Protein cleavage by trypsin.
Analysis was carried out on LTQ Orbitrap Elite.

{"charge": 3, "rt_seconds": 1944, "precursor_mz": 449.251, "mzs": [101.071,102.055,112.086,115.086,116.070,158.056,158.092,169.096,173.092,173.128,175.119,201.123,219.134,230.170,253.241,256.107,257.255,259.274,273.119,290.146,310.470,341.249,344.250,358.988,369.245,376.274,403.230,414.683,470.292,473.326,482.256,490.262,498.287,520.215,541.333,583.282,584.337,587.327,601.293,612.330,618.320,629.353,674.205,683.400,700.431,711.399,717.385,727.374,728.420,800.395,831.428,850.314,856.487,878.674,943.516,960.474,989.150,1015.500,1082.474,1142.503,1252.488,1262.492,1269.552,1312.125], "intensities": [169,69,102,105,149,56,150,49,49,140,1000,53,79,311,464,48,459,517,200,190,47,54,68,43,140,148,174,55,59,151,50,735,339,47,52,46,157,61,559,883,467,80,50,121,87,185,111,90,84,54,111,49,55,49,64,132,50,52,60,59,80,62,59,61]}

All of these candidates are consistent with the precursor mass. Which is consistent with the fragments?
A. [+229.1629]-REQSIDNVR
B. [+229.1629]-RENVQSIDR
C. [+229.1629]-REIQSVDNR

B fits best.

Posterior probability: 99%
Interpreted peaks:
101.071 → Imm-Q
102.055 → Imm-E
112.086 → Imm-R-NH3
158.092 → y1-NH3
173.128 → int SI-CO
175.119 → y1
201.123 → int SI
230.170 → tag ion
273.119 → y2-NH3
290.146 → y2
403.230 → y3
490.262 → y4
498.287 → b2-NH3
601.293 → y5-NH3
612.330 → b3-NH3
618.320 → y5
629.353 → b3
700.431 → a4
711.399 → b4-NH3
717.385 → y6
728.420 → b4
831.428 → y7
856.487 → b5
943.516 → b6
960.474 → y8